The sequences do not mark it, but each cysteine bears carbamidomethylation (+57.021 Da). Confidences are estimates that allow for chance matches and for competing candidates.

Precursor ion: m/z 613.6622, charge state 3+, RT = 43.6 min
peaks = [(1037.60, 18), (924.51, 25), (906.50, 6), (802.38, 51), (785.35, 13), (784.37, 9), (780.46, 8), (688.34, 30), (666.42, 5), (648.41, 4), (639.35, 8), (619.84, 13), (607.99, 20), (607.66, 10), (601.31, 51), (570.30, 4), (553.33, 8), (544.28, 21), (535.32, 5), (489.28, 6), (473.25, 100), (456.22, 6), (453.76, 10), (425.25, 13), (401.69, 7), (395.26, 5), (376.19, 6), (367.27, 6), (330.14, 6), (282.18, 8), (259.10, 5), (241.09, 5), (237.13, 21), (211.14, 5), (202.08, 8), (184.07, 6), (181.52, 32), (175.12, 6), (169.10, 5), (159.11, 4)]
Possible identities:
#1 LPAIGTINSGINSGAPSNR (confidence 0.99)
Modified residues: none | Share of listed intensity explained: 84% | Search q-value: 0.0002
Interpreted peaks: 169.10 is int PA, 175.12 is y(1), 184.07 is int NS-H2O, 202.08 is int NS, 211.14 is b(2), 237.13 is y(4)²⁺, 241.09 is int NSG-H2O, 259.10 is int NSG, 282.18 is b(3), 330.14 is int NSGA, 367.27 is a(4), 376.19 is y(3), 395.26 is b(4), 401.69 is y(8)²⁺, 456.22 is y(4)-NH3, 473.25 is y(4), 535.32 is b(6)-H2O, 544.28 is y(5), 553.33 is b(6), 601.31 is y(6), 607.66 is parent-H2O³⁺, 607.99 is parent-NH3³⁺, 648.41 is b(7)-H2O, 666.42 is b(7), 688.34 is y(7), 780.46 is b(8), 784.37 is y(8)-H2O, 785.35 is y(8)-NH3, 802.38 is y(8), 906.50 is b(10)-H2O, 924.51 is b(10), 1037.60 is b(11)

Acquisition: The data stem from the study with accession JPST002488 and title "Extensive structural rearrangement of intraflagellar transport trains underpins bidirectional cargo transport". The analysed material came from Chlamydomonas reinhardtii. Experimental condition: strain: CC-4422 (dhc1b-3, mt+); genotype: dhc1b-3 temperature-sensitive dynein-2 heavy chain mutant; material: cilia; treatment: 34 °C for 10 hours, in situ DSSO cross-linking; medium: Tris-acetate-phosphate (TAP); extract: DSSO cross-linked peptides, size exclusion chromatography fraction; fraction: SEC C4. Digestion was done with trypsin. Data were collected on Orbitrap Eclipse.